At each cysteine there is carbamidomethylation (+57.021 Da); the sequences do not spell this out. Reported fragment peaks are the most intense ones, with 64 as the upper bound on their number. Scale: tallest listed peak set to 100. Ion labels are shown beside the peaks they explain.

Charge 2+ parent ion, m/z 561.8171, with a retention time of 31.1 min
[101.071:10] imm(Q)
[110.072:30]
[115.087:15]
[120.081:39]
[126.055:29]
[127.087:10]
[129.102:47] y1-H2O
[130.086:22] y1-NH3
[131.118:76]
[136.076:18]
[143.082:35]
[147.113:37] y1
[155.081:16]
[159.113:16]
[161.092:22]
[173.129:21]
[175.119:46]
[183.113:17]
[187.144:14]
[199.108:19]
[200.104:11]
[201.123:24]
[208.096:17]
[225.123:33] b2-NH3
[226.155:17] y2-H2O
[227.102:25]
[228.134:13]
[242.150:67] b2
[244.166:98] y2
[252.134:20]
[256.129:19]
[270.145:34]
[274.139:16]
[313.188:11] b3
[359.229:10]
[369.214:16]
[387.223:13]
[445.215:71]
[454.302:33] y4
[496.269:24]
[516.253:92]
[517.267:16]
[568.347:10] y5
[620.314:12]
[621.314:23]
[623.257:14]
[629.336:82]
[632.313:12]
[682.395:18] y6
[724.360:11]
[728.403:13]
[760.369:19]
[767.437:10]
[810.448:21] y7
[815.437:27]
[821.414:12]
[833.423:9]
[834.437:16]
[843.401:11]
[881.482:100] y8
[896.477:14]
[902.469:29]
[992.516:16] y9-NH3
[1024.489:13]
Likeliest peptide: LQAQNNPLPK
Probability correct: 99%
Could also be: none
Formula: C49H83N15O15; Precursor error: +0.3 ppm; Intensity explained: 32%; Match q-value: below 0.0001; Precursor neutral mass: 1121.620 Da

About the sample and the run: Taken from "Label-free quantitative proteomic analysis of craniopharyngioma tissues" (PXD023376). Sample from Homo sapiens. Label-free proteomic comparison of the two craniopharyngioma subtypes, adamantinomatous (ACP) and papillary (PCP), using frozen tumor tissue. Six ACP and six PCP tumors were each analysed by single-run LC-MS/MS to find subtype-associated protein changes. Conditions of this sample: material: tumor tissue; clinical group: papillary craniopharyngioma. The enzyme used for digestion was trypsin. Precursors were fragmented using HCD; instrument: Q Exactive Plus.